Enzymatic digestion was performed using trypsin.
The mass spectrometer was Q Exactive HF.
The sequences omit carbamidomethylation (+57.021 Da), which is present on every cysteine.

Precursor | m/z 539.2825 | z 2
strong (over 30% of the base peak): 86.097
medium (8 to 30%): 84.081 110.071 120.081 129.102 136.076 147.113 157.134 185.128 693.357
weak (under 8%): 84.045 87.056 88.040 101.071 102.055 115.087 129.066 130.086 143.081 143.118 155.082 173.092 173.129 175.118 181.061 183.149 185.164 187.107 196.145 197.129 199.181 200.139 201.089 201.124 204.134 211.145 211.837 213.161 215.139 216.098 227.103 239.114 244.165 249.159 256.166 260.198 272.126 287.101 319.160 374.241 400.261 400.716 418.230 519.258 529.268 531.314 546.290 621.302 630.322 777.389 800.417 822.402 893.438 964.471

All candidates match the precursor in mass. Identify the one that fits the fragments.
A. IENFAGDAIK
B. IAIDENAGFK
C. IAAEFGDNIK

Choice C (IAAEFGDNIK).

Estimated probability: 99%
Peak annotations:
y1+: 147.113
y2+: 260.198
y3+: 374.241
y5+: 546.290
y6+: 693.357
y7+: 822.402
y8+: 893.438
y9+: 964.471
b2+: 185.128
b3+: 256.166
y1-H2O+: 129.102
y1-NH3+: 130.086
y5-NH3+: 529.268
a2+: 157.134
int. AA-CO: 115.087
int. AA: 143.081
int. AE-CO: 173.092
int. AE: 201.089
int. AAE: 272.126
int. GDN: 287.101
Imm-E-H2O: 84.045
Imm-K-NH3: 84.081
Imm-L/I: 86.097
Imm-N: 87.056
Imm-D: 88.040
Imm-E: 102.055
Imm-F: 120.081